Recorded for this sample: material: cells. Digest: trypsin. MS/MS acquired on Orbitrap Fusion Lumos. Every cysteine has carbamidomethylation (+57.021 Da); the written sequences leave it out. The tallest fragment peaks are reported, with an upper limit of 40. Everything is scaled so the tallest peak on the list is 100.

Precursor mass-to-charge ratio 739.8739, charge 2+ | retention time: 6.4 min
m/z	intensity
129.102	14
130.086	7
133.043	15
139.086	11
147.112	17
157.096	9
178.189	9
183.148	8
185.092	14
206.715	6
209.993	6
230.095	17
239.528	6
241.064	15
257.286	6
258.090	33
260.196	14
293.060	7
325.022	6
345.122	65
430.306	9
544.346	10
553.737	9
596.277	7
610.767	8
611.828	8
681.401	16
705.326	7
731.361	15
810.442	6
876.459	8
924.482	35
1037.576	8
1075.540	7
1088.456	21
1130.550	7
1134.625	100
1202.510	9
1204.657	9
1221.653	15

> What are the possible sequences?
CPSPINEHNGLIK (almost certain, 99%)

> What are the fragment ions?
129.102 → y1-H2O
130.086 → y1-NH3
133.043 → a1
147.112 → y1
157.096 → int(PS-CO)
185.092 → int(PS)
230.095 → a2
258.090 → b2
260.196 → y2
345.122 → b3
430.306 → y4
544.346 → y5
553.737 → b10++
681.401 → y6
705.326 → int(PINEHN)
731.361 → precursor-NH3++
810.442 → y7
924.482 → y8
1037.576 → y9
1088.456 → b10-H2O
1134.625 → y10
1202.510 → b11-NH3
1221.653 → y11

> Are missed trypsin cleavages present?
No missed cleavages.

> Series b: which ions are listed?
b2, b3 and b10.